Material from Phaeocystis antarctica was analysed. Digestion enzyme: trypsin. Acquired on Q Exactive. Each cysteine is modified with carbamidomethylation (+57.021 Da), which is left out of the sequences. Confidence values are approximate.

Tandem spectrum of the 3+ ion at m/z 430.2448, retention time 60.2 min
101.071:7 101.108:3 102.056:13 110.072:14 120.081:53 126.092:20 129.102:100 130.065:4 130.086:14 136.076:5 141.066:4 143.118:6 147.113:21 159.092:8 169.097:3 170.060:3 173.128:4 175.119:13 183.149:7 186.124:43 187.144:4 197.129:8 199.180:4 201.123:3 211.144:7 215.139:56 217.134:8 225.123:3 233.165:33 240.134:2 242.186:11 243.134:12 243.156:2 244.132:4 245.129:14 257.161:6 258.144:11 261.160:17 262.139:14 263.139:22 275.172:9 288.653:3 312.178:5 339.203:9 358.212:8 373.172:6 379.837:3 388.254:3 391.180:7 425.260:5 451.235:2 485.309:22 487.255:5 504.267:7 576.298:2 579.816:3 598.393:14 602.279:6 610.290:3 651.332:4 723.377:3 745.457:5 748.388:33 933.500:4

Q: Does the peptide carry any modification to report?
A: Modifications to report: none.

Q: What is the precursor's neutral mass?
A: The expression (m/z − 1.00728) × 3 evaluates to 1287.713 Da.

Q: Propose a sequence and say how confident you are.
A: LELGKPFLEDK
Estimated probability: 99%

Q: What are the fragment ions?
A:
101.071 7 ?
101.108 3 imm K
102.056 13 imm E
110.072 14 ?
120.081 53 imm F
126.092 20 ?
129.102 100 y_1-H2O+
130.065 4 ?
130.086 14 y_1-NH3+
136.076 5 ?
141.066 4 ?
143.118 6 ?
147.113 21 y_1+
159.092 8 ?
169.097 3 ?
170.060 3 ?
173.128 4 ?
175.119 13 ?
183.149 7 ?
186.124 43 ?
187.144 4 ?
197.129 8 ?
199.180 4 ?
201.123 3 ?
211.144 7 ?
215.139 56 a_2+
217.134 8 ?
225.123 3 b_2-H2O+
233.165 33 ?
240.134 2 ?
242.186 11 ?
243.134 12 b_2+
243.156 2 ?
244.132 4 y_2-H2O+
245.129 14 ?
257.161 6 ?
258.144 11 ?
261.160 17 ?
262.139 14 y_2+
263.139 22 ?
275.172 9 ?
288.653 3 ?
312.178 5 ?
339.203 9 ?
358.212 8 PFL internal
373.172 6 y_3-H2O+
379.837 3 ?
388.254 3 ?
391.180 7 y_3+
425.260 5 ?
451.235 2 ?
485.309 22 ?
487.255 5 PFLE internal
504.267 7 y_4+
576.298 2 ?
579.816 3 ?
598.393 14 ?
602.279 6 PFLED internal
610.290 3 ?
651.332 4 y_5+
723.377 3 ?
745.457 5 ?
748.388 33 y_6+
933.500 4 y_8+

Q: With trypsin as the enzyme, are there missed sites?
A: The peptide contains none.